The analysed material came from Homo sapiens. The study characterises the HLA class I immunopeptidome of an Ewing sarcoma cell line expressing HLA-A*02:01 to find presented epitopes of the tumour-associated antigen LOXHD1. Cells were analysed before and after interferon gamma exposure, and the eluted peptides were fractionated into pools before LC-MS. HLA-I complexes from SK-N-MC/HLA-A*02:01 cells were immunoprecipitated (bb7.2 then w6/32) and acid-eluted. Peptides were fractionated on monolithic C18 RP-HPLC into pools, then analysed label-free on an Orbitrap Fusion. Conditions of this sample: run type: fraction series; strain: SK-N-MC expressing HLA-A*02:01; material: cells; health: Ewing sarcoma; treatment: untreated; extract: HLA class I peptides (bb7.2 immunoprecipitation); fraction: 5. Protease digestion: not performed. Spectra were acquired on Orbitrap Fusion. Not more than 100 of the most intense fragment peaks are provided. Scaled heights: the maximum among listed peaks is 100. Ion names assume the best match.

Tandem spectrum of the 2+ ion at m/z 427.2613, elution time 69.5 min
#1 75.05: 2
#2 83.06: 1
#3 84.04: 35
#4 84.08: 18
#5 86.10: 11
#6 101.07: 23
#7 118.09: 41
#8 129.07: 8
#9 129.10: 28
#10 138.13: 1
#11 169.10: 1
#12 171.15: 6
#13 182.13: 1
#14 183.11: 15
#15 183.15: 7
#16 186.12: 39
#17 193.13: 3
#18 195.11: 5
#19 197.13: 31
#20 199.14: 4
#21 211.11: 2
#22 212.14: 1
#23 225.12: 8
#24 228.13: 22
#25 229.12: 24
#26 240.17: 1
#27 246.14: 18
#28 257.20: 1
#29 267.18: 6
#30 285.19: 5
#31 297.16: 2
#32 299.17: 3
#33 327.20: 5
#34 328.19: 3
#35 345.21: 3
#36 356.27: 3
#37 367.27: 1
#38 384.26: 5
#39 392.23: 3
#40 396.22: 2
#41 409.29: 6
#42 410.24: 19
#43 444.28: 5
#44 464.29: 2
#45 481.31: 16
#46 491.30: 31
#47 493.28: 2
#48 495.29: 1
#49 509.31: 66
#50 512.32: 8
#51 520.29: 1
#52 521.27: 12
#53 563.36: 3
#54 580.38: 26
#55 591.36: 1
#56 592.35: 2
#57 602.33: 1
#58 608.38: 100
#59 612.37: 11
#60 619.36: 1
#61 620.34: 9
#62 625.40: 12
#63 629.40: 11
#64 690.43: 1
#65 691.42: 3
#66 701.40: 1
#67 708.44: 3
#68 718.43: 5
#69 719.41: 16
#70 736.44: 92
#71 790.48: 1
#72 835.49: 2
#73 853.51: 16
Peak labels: {"a1": 84.04, "imm. K-17": 84.08, "imm. L/I": 86.10, "imm. Q": 101.07, "y1": 118.09, "VV-28 internal": 171.15, "GK internal": 186.12, "a2": 197.13, "VV internal": 199.14, "b2": 225.12, "y2-18": 228.13, "y2-17": 229.12, "y2": 246.14, "GKV internal": 285.19, "y3-18": 327.20, "y3-17": 328.19, "y3": 345.21, "GKVV internal": 384.26, "b4-18": 392.23, "b4": 410.24, "y4": 444.28, "a5": 481.31, "b5-18": 491.30, "b5": 509.31, "a6": 580.38, "b6": 608.38, "y6-17": 612.37, "y6": 629.40, "a7": 708.44, "b7-18": 718.43, "b7-17": 719.41, "b7": 736.44}
Rank 1: (pyro)-QIGKVVQV
Confidence: confident, 99%
Runners-up: n/a
Mods: cyclisation to pyroglutamate on the N-terminus; Formula: C39H68N10O11; Precursor mass error: +1.3 ppm; Bonds covered: 5 of 7; Measured neutral mass: 852.508 Da